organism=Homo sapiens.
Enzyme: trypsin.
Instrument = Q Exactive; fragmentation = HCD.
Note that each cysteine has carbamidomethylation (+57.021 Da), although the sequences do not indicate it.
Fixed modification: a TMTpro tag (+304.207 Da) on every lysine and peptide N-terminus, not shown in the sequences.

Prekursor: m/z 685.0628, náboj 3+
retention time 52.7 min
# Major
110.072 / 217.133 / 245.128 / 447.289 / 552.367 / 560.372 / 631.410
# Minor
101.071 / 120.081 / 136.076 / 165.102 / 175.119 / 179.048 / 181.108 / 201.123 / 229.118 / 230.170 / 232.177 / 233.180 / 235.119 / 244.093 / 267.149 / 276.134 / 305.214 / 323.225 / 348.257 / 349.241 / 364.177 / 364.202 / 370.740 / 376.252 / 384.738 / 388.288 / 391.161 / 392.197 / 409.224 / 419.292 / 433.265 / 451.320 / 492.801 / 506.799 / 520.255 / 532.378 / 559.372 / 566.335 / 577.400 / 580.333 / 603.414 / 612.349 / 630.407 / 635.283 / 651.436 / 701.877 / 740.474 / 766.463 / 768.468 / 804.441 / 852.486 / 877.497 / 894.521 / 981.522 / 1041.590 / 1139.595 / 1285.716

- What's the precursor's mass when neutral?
  2052.167 Da, obtained as 3 × (m/z − 1.00728).

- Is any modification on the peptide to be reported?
  None to report.

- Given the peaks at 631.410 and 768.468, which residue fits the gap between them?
  They sit 137.058 apart, and that matches histidine (H) (residue mass 137.059).

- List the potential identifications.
  AALAHPFFQDVTK, 0.99

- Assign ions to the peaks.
  y1	451.32
y2	552.37
y3	651.44
y4	766.46
y5	894.52
y6	1041.59
y8	1285.72
b1	376.25
b2	447.29
b3	560.37
b4	631.41
b5	768.47
b5^2	384.74
b6^2	433.27
b7^2	506.80
b8^2	580.33
b10^2	701.88
y5-17	877.50
a1	348.26
a2	419.29
a3	532.38
a4	603.41
a5	740.47
internal VT	201.12
internal PF-28	217.13
internal HP	235.12
internal QD	244.09
internal PF	245.13
internal FQ	276.13
internal FQD	391.16
internal PFF	392.20
internal PFFQ	520.26
internal PFFQD	635.28
immonium Q	101.07
immonium H	110.07
immonium F	120.08
intact tag	305.21

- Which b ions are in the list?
  b1, b2, b3, b4, b5, b6, b7, b8 and b10.

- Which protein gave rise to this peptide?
  Cyclin-dependent kinase 2 (CDK2, P24941), residues 279 to 291.